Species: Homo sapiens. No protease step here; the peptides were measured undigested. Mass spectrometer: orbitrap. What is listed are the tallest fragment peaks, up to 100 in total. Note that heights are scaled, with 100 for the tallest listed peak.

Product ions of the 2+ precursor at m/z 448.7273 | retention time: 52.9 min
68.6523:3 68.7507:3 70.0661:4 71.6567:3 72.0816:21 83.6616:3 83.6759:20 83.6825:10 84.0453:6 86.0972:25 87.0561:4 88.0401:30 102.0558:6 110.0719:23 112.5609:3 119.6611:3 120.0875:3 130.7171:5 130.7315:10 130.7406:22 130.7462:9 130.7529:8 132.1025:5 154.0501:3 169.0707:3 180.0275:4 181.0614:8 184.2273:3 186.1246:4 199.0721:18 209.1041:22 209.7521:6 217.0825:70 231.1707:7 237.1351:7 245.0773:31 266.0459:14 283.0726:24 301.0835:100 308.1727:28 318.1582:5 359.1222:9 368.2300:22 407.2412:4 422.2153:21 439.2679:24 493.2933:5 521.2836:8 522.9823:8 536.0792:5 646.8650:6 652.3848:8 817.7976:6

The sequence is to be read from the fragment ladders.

The precursor, m/z 448.7273 with charge state 2+, has neutral mass 895.440 Da.

The y-ion series, read from the C-terminus, with a start of 19.018 (water plus a proton):
y1 132.1025: +113.0847 = L/I
y2 231.1707: +99.0682 = V
y3 368.2300: +137.0593 = H
y4 439.2679: +71.0379 = A
y6 652.3848: +213.1169 = a gap consistent with G + R, or N + V
MH+ minus the last y ion: 244.06 = a gap consistent with D + E

In the b series, reading runs from the N-terminus and begins at a proton (1.007):
b2 245.0773: +244.0700 = a gap consistent with D + E, or M(+15.99) + P
b3 359.1222: +114.0449 = N

Between the cleavages of b 359.1222 and y 439.2679, by the precursor mass: 99.06 = V

Sequence with mass gaps: [gap 244.0700]NVAHVL. Each L may be isoleucine.

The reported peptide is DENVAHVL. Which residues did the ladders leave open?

DE accounts for the 244.0700 gap (calc. 244.070).
Whole peptide: calculated 895.440 Da, measured 895.440.

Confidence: 90%
Next best: DENAVHVL (10%)
Peak labels for the first candidate: 72.0816 = immonium V, 84.0453 = immonium E-H2O, 86.0972 = immonium L/I, 87.0561 = immonium N, 88.0401 = a1, 102.0558 = immonium E, 110.0719 = immonium H, 132.1025 = y1, 217.0825 = a2, 231.1707 = y2, 245.0773 = b2, 308.1727 = internal-VAH, 359.1222 = b3, 368.2300 = y3, 407.2412 = internal-VAHV, 422.2153 = internal-NVAH, 439.2679 = y4, 652.3848 = y6